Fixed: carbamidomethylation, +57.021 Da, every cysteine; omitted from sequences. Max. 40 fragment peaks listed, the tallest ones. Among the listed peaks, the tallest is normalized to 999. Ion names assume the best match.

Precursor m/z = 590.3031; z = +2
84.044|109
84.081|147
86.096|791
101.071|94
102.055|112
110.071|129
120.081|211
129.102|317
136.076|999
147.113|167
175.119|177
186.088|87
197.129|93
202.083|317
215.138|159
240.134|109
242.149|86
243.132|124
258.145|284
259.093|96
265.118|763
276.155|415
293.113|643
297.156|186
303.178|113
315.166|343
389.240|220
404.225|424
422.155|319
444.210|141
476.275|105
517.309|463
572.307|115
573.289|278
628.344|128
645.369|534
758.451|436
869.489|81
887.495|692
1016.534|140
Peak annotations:
| m/z | ion |
|---|---|
| 175.119 | y1 +R |
| 303.178 | y3 +AG |
| 404.225 | y4 +T |
| 517.309 | y5 +I |
| 645.369 | y6 +Q |
| 758.451 | y7 +L |
| 887.495 | y8 +E |
| 1016.534 | y9 +E |
| 293.113 | b2 +YE |
| 422.155 | b3 +E |
| 628.344 | y6-NH3 |
| 869.489 | y8-H2O |
| 265.118 | a2 |
| 197.129 | int IT-H2O |
| 215.138 | int IT |
| 242.149 | int LQ |
| 243.132 | int EL |
| 259.093 | int EE |
| 84.044 | immonium E-H2O |
| 86.096 | immonium L/I |
| 101.071 | immonium Q |
| 102.055 | immonium E |
| 136.076 | immonium Y |
Best candidate: YEELQITAGR
Confidence: 99%
Modified residues: none
Monoisotopic mass: 1178.5932 Da
Precursor error: -1.3 ppm
Bonds covered: 8 of 9
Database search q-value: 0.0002
Neutral mass: 1178.592 Da

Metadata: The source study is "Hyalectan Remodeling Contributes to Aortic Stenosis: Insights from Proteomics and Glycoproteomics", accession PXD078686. The sample was sourced from Homo sapiens. Sample details: material: aortic valve leaflet; extract: 4 M guanidine hydrochloride extract (core matrisome), deglycosylated. The peptides result from digestion with trypsin. Fragment spectra were generated by HCD and measured on Q Exactive HF.